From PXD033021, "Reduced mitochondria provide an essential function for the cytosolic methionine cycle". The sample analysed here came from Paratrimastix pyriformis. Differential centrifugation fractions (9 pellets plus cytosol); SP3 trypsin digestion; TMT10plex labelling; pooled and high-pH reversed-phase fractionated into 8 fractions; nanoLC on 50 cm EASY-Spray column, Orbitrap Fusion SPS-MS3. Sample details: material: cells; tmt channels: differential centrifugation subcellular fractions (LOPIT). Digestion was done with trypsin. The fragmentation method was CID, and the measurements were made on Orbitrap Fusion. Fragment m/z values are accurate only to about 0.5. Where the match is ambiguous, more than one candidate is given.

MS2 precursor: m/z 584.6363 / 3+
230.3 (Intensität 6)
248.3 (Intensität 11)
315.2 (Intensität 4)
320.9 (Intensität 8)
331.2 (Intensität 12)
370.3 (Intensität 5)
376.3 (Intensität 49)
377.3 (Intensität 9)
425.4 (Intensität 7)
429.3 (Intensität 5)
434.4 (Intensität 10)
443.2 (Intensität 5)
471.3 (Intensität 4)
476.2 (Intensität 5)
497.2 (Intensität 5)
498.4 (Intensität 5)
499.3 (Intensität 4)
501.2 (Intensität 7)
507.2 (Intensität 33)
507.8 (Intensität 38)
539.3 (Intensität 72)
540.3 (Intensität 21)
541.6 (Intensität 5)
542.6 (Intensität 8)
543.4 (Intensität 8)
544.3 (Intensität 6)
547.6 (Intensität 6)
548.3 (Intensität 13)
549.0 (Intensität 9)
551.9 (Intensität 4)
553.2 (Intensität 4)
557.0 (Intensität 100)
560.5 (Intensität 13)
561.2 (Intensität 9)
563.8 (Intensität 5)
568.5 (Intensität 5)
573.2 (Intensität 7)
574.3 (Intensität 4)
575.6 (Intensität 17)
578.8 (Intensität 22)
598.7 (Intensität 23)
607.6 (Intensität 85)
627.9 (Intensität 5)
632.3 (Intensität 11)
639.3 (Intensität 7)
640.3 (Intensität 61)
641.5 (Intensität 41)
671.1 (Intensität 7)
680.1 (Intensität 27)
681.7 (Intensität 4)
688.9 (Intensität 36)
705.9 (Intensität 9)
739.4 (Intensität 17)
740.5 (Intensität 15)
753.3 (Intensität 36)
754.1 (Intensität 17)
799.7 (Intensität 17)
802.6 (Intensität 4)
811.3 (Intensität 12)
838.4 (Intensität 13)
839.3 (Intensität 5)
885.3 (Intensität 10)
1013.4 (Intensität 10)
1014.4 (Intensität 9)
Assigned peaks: b10++ = 557.0; b11++ = 607.6; y2 = 539.3; y3 = 640.3; y1 = 376.3; y11++ = 753.3; b12++ = 688.9; b9++ = 507.2; p-H2O+++ = 578.8; y2 13C = 540.3; y4 = 739.4; y12++ = 811.3; b5 = 632.3; b8 = 885.3; y5++ or b8-H2O++ = 434.4; b9 = 1013.4; y8++ = 561.2; y1 13C = 377.3; y3++ = 320.9; y4++ = 370.3; b8++ = 443.2; b4 = 476.2; y8-H2O++ = 551.9
Peptide candidates: {"MDNDRPGVQVTYK(tmt)": "99%"}
Molecular formula: C72[13C]4H123N20[15N]O24S
Calculated monoisotopic mass: 1750.8875 Da
Error: -0.2 ppm
Intensity explained: 60%
Backbone bonds with an ion: 9 of 12
Order not shown by the fragments: N3-D4, P6-V8